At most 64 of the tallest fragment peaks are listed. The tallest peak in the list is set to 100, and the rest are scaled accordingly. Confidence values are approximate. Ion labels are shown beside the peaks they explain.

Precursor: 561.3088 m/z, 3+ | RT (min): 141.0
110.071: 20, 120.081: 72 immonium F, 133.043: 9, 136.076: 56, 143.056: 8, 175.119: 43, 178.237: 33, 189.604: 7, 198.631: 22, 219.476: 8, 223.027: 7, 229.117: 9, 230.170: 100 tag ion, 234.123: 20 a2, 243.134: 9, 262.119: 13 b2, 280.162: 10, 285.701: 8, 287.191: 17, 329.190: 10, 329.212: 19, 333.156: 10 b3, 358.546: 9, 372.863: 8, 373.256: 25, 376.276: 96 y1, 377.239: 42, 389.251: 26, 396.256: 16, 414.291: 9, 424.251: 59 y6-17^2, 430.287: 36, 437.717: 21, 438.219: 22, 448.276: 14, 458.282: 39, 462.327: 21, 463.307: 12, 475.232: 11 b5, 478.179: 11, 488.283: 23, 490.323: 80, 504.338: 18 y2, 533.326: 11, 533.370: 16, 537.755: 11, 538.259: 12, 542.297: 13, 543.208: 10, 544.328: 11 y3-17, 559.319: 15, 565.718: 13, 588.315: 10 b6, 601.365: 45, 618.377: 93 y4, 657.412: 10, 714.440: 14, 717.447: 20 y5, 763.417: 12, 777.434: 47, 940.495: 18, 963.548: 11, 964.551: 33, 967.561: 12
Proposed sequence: NFAAALETFVGGQK[TMT6plex], secure, 99%
Monoisotopic mass: 1680.9038 Da; Explained intensity: 35%; Bonds covered: 8 of 13; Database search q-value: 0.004; Organism: Felis catus

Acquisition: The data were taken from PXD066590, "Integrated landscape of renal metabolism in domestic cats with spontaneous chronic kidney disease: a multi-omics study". Origin (species): Felis catus. Cleaved with trypsin. For these measurements the instrument was Orbitrap Fusion Lumos.